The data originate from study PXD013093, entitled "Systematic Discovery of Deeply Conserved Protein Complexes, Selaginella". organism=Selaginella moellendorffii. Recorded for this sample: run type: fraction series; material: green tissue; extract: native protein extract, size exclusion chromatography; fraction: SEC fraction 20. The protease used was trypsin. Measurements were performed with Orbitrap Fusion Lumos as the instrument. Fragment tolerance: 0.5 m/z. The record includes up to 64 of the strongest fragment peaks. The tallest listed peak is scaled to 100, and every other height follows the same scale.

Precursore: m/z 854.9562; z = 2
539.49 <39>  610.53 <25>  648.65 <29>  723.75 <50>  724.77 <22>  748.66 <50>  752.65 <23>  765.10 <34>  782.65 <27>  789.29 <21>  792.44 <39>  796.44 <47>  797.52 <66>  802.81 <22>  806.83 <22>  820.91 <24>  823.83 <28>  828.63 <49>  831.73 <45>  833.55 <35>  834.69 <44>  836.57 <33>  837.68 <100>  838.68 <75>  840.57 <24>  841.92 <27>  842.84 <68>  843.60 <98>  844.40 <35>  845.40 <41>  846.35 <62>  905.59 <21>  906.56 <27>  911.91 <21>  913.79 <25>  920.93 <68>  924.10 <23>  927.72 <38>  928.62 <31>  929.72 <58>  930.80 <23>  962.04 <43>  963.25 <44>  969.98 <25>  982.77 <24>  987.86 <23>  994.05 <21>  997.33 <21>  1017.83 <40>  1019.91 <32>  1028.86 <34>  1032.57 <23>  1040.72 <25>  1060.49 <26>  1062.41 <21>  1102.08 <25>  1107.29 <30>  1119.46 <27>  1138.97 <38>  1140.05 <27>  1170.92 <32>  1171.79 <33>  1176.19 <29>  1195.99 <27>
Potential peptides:
#1 LIVDDLLMWATQYK	highly likely
Molecular formula: C80H125N17O22S | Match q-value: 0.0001 | Observed mass: 1707.898 Da | Residues the ladder does not order: L1-L6, T11-K14
Ions assigned:
- y4, 539.49
- y5 +A, 610.53
- y6 +W, 796.44
- y7 +M, 927.72
- y8 +L, 1040.72
- b7, 782.65
- b8 +M, 913.79
- b10 +WA, 1170.92
- precursor-H2O²⁺, 846.35